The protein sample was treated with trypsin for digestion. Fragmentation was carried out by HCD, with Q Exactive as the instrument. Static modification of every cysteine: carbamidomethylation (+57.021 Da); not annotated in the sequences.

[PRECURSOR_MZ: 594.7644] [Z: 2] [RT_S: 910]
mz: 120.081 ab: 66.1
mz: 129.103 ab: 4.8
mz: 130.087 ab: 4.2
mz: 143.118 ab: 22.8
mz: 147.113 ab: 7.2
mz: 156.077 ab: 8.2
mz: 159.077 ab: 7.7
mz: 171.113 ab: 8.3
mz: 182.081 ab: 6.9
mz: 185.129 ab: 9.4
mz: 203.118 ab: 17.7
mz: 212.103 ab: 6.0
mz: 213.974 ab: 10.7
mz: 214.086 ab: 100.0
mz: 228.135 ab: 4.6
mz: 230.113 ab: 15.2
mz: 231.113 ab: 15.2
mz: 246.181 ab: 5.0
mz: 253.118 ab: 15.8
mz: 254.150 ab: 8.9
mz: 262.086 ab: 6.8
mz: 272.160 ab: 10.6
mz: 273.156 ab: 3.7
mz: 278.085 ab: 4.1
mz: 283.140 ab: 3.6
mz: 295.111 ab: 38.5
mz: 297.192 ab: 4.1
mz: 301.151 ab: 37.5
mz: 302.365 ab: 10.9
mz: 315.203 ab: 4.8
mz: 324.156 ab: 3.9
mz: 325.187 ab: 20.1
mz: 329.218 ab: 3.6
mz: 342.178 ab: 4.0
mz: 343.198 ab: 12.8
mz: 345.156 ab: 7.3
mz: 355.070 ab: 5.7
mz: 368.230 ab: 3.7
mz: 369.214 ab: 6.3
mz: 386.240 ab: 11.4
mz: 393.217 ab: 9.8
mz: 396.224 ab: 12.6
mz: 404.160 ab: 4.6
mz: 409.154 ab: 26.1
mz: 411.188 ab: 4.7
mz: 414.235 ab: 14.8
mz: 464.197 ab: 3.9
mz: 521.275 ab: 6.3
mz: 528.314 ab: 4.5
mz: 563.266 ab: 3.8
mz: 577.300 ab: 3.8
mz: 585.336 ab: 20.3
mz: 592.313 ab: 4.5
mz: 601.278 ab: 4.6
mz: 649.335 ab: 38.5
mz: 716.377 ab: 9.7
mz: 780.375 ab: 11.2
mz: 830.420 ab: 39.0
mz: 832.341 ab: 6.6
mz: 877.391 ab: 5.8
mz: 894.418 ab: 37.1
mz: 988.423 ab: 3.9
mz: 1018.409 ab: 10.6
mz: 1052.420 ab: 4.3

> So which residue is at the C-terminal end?
Lysine, symbol K.

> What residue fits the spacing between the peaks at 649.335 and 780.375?
The step is 131.040; methionine (M) has residue mass 131.040 and matches it.

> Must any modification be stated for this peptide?
Yes, modified as follows: oxidation on M2 and oxidation on M8.

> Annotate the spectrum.
147.113 [y1 +K], 246.181 [y2 +V], 393.217 [y3 +M(+15.99)], 521.275 [y4 +Q], 592.313 [y5 +A], 649.335 [y6 +G], 780.375 [y7 +M], 894.418 [y8 +N], 295.111 [b2 +FM(+15.99)], 409.154 [b3 +N], 129.103 [y1-18], 130.087 [y1-17], 329.218 [y3-64], 528.314 [y5-64], 585.336 [y6-64], 716.377 [y7-64], 830.420 [y8-64], 877.391 [y8-17], 231.113 [b2-64], 345.156 [b3-64], 404.160 [internal GAQM(+15.99)], 120.081 [Imm-F]

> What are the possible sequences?
FM(+15.99)NMGAQM(+15.99)VK [99%]

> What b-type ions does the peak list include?
b2 and b3.

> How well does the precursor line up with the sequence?
The expected m/z is 594.7641, making the error +0.4 ppm.

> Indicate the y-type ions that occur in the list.
y1, y2, y3, y4, y5, y6, y7 and y8.

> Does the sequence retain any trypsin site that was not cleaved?
Count: 0.